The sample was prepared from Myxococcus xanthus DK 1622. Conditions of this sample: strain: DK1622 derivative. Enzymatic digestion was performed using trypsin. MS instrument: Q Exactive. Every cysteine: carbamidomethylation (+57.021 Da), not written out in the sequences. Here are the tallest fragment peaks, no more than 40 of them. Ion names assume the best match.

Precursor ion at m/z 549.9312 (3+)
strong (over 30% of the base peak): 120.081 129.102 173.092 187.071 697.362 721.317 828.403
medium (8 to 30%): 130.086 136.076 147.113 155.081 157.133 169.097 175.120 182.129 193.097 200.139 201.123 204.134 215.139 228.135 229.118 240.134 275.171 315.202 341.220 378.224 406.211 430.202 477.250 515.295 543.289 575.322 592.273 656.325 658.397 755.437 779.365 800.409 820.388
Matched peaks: [(147.113, "y1"), (204.134, "y2"), (275.171, "y3"), (406.211, "y4"), (477.250, "y5"), (592.273, "y6"), (721.317, "y7"), (820.388, "y8"), (430.202, "b4"), (543.289, "b5"), (697.362, "b7"), (828.403, "b8"), (129.102, "y1-H2O"), (130.086, "y1-NH3"), (515.295, "a5"), (800.409, "a8")]
Sequence: GRSELPGMVEDAMAGK [99%]
Modified residues: none | Mass error: -2.3 ppm | Intensity explained: 46% | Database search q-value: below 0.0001 | Protein: S-(hydroxymethyl)glutathione dehydrogenase (MXAN_7094, Q1CWL6) | Protein positions: 319-334 | Species: Myxococcus xanthus | Precursor neutral mass: 1646.772 Da